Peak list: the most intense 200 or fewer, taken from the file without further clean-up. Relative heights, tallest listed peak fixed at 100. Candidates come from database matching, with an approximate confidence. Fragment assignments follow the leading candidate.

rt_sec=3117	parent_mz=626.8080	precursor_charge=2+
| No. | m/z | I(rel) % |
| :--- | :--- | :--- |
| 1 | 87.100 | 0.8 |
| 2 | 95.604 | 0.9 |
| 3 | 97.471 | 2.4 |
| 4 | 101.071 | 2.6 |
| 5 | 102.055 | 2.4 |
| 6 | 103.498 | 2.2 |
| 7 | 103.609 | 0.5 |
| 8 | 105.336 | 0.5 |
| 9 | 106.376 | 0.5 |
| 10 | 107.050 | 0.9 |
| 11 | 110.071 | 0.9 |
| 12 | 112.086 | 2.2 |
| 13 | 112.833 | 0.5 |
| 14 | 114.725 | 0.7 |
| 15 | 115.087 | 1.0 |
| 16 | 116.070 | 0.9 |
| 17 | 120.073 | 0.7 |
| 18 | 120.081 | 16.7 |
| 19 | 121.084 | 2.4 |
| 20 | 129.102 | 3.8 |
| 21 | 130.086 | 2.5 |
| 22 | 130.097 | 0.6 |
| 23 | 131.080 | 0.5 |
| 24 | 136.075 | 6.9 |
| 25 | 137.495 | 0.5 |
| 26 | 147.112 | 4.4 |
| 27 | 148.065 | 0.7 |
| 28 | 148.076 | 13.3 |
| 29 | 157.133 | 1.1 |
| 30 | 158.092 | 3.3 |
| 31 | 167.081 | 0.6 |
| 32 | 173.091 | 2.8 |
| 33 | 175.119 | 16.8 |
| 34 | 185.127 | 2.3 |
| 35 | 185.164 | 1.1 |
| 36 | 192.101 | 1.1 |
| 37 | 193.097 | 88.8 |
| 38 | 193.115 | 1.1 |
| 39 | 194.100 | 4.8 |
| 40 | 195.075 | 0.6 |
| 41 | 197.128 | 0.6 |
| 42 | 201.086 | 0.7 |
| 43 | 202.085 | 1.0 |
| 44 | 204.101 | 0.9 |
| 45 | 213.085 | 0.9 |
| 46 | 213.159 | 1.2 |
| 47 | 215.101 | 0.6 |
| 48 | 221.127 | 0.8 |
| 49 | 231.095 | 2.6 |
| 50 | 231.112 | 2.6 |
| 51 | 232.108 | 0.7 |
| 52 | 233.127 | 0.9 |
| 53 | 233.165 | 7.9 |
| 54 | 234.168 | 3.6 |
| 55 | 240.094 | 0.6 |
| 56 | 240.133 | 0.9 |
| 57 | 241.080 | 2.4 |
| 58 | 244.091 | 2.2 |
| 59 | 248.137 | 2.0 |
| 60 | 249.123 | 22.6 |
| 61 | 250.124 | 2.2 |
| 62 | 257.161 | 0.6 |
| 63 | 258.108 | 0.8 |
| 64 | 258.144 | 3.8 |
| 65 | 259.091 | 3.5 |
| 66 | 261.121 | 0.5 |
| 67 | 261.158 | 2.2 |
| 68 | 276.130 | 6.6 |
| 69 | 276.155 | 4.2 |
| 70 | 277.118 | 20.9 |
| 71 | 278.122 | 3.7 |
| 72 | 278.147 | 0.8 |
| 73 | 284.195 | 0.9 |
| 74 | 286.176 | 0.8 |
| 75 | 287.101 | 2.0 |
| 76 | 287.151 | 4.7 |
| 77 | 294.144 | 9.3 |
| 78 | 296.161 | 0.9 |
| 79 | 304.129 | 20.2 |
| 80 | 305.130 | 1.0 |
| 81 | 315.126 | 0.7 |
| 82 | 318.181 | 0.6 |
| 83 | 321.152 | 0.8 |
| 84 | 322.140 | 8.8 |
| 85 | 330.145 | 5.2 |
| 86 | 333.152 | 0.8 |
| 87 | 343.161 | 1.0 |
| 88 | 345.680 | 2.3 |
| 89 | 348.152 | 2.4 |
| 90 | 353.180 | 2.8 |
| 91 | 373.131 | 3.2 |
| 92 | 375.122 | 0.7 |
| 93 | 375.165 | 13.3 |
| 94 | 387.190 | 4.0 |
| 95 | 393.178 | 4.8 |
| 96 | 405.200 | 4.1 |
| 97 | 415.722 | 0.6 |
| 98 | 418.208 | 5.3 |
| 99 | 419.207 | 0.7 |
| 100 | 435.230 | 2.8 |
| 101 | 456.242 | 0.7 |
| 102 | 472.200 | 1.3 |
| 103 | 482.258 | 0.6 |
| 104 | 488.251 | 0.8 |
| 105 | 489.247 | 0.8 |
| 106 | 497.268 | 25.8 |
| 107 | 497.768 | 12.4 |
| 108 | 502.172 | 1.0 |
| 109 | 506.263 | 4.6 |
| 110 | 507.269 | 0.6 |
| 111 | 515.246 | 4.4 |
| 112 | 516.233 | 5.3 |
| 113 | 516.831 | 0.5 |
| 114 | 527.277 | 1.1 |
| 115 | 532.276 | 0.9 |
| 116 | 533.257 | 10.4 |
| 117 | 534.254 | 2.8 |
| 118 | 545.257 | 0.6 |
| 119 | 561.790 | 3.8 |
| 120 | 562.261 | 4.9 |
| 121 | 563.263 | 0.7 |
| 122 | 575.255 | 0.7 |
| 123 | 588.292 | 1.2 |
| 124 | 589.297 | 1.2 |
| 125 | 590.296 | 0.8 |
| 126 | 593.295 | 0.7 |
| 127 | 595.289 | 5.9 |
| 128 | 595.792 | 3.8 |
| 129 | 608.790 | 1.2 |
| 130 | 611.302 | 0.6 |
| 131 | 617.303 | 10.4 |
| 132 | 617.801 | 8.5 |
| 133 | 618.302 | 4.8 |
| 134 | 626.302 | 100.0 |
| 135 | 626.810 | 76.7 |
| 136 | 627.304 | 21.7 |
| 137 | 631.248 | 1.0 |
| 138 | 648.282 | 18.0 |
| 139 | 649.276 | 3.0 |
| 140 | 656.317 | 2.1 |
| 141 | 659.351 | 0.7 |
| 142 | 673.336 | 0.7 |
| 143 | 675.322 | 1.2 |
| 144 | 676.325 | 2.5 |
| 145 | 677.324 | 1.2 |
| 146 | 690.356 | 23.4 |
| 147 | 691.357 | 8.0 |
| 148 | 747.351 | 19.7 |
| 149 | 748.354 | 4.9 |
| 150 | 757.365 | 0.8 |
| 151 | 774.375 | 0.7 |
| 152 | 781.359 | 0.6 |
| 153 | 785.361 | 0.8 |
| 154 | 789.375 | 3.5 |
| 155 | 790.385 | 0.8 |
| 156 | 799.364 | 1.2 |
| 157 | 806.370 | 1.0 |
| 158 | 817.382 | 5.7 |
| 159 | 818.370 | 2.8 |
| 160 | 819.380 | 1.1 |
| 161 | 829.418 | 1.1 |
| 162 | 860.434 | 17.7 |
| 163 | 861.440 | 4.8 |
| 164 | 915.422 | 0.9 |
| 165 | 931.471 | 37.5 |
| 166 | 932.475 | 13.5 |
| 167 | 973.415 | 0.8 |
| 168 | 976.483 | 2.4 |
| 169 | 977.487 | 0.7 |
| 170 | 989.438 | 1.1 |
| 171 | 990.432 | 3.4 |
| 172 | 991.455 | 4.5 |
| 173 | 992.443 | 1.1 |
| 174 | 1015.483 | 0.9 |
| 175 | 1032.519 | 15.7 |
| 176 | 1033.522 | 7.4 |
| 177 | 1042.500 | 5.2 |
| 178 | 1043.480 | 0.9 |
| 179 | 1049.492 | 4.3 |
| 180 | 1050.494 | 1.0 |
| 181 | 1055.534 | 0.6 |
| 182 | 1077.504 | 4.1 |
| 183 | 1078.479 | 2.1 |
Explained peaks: 193.097 -> a1; 626.810 -> parent 2+; 931.471 -> y8; 304.129 -> b2-H2O; 747.351 -> y6; 648.282 -> y5; 860.434 -> y7; 1032.519 -> y9; 932.475 -> y8 M+1; 375.165 -> b3-H2O; 533.257 -> y4; 294.144 -> a2; 322.140 -> b2; 1033.522 -> y9 M+1; 136.075 -> imm Y; 516.233 -> y4-NH3; 748.354 -> y6 M+1; 861.440 -> y7 M+1; 194.100 -> a1 M+1; 393.178 -> b3; 506.263 -> b4; 147.112 -> y1; 515.246 -> y4-H2O; 276.155 -> y2; 405.200 -> y3; 387.190 -> y3-H2O; 129.102 -> y1-H2O; 258.144 -> y2-H2O; 259.091 -> int. EE; 173.091 -> int. TA; 231.095 -> int. EE-CO; 101.071 -> imm Q; 130.086 -> y1-NH3; 102.055 -> imm E; 241.080 -> int. EE-H2O; 185.127 -> int. AL; 244.091 -> int. DQ; 472.200 -> int. VDQE; 213.159 -> int. LV; 157.133 -> int. AL-CO; 185.164 -> int. LV-CO; 305.130 -> b2-H2O M+1; 343.161 -> int. VDQ; 284.195 -> int. ALV; 258.108 -> int. QE; 488.251 -> b4-H2O; 286.176 -> int. TAL; 456.242 -> int. LVDQ; 215.101 -> int. VD; 507.269 -> b4 M+1
Call: [+57.0215]-YTALVDQEEK (0.85)
Modified residues: carbamidomethylation on the N-terminus | Calculated monoisotopic mass: 1251.5983 Da | Matched intensity: 47% | Neutral mass: 1251.601 Da

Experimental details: Organism(s): Mus musculus. Sample conditions: genotype: wild type. Digestion of the proteins employed trypsin. Mass spectrometer: Q Exactive Plus. Fragmentation method: HCD.